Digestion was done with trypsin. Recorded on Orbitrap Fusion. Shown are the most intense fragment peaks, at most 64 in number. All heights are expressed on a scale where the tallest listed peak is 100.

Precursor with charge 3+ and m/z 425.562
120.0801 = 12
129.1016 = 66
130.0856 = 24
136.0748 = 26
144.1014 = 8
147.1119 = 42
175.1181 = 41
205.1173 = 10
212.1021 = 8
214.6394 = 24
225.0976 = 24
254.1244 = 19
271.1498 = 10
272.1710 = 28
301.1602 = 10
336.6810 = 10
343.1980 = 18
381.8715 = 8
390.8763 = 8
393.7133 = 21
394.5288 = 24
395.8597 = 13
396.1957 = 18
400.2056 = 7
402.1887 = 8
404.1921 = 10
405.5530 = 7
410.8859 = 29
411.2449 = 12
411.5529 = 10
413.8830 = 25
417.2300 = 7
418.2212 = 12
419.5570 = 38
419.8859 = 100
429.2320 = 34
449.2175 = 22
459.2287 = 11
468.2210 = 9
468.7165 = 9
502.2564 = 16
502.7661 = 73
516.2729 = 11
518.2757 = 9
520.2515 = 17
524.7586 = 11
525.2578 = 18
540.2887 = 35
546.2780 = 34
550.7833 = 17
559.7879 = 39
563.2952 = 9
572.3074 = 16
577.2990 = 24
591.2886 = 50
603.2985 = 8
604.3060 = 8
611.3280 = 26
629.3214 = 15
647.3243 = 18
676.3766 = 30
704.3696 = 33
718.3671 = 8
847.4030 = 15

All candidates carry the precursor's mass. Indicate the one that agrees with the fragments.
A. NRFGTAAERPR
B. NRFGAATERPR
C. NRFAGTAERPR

Choice C, NRFAGTAERPR.

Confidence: secure
Marked peaks: {"120.0801": "imm(F)", "175.1181": "y1", "214.6394": "y3++", "254.1244": "b2-NH3", "271.1498": "b2", "272.1710": "y2", "393.7133": "y7++", "400.2056": "b3-H2O", "411.2449": "y3-NH3", "418.2212": "b3", "419.5570": "precursor-H2O+++", "419.8859": "precursor-NH3+++", "429.2320": "y8++", "502.2564": "b9++", "502.7661": "y9++", "540.2887": "y4-NH3", "546.2780": "b5", "550.7833": "b10++", "572.3074": "y10-NH3++", "611.3280": "y5-NH3", "647.3243": "b6", "718.3671": "b7", "847.4030": "b8"}